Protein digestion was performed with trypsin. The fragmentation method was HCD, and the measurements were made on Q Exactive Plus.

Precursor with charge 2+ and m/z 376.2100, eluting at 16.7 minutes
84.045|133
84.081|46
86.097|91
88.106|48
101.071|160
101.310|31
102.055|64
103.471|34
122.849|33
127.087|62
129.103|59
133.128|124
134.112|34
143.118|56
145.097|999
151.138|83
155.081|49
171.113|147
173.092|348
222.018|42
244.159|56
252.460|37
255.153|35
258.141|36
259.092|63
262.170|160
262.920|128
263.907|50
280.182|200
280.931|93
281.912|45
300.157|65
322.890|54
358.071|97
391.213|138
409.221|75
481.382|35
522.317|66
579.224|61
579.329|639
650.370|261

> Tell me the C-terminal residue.
The residue is lysine (K).

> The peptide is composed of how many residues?
7 residues.

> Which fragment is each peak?
y1 151.14 | y2 280.18 | y3 409.22 | y4 522.32 | y5 579.33 | y6 650.37 | b2 173.09 | y1-H2O 133.13 | y1-NH3 134.11 | y2-H2O 262.17 | y3-H2O 391.21 | b2-H2O 155.08 | a2 145.10 | internal GL-CO 143.12 | internal GL 171.11 | internal EE 259.09 | internal GLE 300.16 | immonium E-H2O 84.05 | immonium L/I 86.10 | immonium E 102.06

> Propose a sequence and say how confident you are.
TAGLEEK[+4.0251]
Posterior probability: 0.99

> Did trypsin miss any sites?
Count: 0.